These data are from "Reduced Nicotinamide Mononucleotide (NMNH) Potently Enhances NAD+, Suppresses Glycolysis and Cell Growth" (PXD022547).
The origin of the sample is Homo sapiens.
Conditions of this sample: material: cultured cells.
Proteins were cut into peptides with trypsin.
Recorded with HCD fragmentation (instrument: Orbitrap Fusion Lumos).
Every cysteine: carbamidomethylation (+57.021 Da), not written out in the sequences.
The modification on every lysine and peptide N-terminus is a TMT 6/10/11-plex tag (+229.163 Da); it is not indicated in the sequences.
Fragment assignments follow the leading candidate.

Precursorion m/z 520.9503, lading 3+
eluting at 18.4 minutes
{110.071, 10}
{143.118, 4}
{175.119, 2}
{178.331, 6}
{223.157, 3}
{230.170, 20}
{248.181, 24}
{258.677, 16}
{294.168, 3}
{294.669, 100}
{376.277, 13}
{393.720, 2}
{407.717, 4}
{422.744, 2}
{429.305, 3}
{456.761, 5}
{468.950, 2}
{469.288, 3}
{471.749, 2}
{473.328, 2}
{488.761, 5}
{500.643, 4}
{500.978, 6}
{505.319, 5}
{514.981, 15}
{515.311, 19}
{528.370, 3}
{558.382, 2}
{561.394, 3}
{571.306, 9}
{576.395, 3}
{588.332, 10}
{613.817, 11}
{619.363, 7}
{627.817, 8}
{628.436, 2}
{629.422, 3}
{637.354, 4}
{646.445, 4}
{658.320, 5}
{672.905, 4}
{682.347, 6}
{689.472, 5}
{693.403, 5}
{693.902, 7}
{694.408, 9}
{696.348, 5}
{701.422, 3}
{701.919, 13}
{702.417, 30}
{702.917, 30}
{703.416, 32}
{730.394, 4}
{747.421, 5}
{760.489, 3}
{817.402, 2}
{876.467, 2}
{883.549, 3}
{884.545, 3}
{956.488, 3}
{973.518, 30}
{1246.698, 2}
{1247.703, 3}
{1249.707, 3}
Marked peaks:
| m/z | ion |
|---|---|
| 376.277 | y1 |
| 505.319 | y2 |
| 619.363 | y3 |
| 747.421 | y4 |
| 876.467 | y5 |
| 973.518 | y6 |
| 588.332 | b3 |
| 294.669 | b3^2 |
| 407.717 | b5^2 |
| 471.749 | b6^2 |
| 730.394 | y4-NH3 |
| 956.488 | y6-NH3 |
| 571.306 | b3-NH3 |
| 230.170 | tag ion |
ID: RSDPEQNEK
Posterior probability: 99%
Modified residues: only the fixed ones
Formula: C59[13C]8H111N17[15N]2O23
Precursor error: -1.2 ppm
Source protein: ATPase family AAA domain-containing protein 2 (ATAD2, Q6PL18)
Observed mass: 1559.829 Da